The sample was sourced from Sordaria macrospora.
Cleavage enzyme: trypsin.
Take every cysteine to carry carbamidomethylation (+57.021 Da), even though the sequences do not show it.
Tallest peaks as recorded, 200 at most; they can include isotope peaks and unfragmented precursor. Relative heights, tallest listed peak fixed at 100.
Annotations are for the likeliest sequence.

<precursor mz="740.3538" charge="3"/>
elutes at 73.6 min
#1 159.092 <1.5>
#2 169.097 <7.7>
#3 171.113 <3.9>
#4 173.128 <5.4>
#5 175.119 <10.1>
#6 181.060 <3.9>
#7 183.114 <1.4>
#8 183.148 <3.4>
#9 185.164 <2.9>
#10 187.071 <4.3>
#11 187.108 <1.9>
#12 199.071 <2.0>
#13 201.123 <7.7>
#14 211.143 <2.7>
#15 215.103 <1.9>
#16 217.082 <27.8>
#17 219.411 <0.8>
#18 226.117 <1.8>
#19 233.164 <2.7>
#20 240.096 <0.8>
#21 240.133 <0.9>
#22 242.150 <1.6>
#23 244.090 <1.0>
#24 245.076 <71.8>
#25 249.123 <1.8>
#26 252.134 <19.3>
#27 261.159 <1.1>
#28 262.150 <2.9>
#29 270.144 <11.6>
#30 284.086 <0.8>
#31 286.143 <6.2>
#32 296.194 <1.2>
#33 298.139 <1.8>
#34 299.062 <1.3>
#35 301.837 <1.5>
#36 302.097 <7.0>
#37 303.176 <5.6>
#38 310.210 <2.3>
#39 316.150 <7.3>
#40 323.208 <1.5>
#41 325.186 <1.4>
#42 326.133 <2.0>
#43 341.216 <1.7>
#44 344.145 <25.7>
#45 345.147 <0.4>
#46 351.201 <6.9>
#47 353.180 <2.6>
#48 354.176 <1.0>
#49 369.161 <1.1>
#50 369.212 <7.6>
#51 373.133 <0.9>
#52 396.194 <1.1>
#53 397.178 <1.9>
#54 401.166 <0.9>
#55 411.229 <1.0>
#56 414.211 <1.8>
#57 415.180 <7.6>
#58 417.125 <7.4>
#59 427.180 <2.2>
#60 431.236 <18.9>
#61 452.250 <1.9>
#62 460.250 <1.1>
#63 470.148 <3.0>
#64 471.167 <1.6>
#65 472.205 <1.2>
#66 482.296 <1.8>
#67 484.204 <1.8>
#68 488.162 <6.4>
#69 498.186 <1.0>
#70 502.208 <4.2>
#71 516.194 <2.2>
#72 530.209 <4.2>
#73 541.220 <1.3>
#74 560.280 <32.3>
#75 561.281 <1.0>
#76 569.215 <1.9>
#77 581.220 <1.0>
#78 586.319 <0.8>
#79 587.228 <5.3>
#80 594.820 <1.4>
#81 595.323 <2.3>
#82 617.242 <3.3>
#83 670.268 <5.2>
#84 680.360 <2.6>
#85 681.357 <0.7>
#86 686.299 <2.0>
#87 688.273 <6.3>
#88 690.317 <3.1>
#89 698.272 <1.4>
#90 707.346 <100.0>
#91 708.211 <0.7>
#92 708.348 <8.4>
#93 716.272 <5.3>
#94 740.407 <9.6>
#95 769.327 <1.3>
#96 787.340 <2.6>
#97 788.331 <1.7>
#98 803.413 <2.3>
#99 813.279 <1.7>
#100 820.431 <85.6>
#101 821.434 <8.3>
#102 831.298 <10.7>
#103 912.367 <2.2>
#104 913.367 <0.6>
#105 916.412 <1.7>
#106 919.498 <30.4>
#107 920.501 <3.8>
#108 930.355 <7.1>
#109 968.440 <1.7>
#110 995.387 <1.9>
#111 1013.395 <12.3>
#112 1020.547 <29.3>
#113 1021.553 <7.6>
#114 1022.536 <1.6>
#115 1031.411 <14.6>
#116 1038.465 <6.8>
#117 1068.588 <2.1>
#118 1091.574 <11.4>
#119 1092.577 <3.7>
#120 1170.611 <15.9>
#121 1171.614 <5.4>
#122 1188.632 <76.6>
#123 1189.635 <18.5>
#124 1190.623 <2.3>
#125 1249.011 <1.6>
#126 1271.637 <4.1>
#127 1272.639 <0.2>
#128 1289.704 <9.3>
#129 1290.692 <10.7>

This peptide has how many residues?
Length: 20 residues.

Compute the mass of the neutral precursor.
Using (m/z − 1.00728) × 3, the mass is 2218.040 Da.

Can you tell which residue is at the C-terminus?
Arginine, R.

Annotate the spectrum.
y(1) +R: 175.119
y(2) +Q: 303.176
y(3) +Q: 431.236
y(4) +E: 560.280
y(5) +F: 707.346
y(5)^2: 354.176
y(6) +I: 820.431
y(7) +V: 919.498
y(7)^2: 460.250
y(8) +T: 1020.547
y(9) +A: 1091.574
y(10) +P: 1188.632
y(10)^2: 594.820
b(2) +DE: 245.076
b(3) +V: 344.145
b(4) +A: 415.180
b(5) +D: 530.209
b(6) +G: 587.228
b(7) +E: 716.272
b(8) +D: 831.298
b(9) +V: 930.355
b(10) +T: 1031.411
y(3)-17: 414.211
y(5)-17: 690.317
y(6)-17: 803.413
y(10)-18: 1170.611
b(3)-18: 326.133
b(6)-18: 569.215
b(8)-18: 813.279
b(9)-18: 912.367
b(10)-18: 1013.395
a(2): 217.082
a(3): 316.150
a(7): 688.273
internal PA: 169.097
internal VA: 171.113
internal VT-28: 173.128
internal VT-18: 183.114
internal AD: 187.071
internal DV-28: 187.108
internal VT: 201.123
internal DV: 215.103
internal IF-28: 233.164
internal ADG: 244.090
internal TPA-18: 252.134
internal IF: 261.159
internal TPA: 270.144
internal DGE-18: 284.086
internal DGE: 302.097
internal VTPA: 369.212
internal ADGE: 373.133
internal GEDV: 401.166
internal DGED: 417.125
internal PATVI: 482.296
b(3)+i: 345.147
y(4)+i: 561.281
y(5)+i: 708.348
y(6)+i: 821.434
b(9)-18+i: 913.367
y(7)+i: 920.501
y(8)+i: 1021.553
y(9)+i: 1092.577
y(10)-18+i: 1171.614
y(10)+i: 1189.635

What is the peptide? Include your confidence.
DEVADGEDVTPATVIFEQQR
Confidence: high
Also possible: none found

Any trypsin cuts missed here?
Missed sites: 0.

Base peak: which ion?
The ion observed at m/z 707.346 is y(5). It represents the last 5 residues (FEQQR), charge 1+.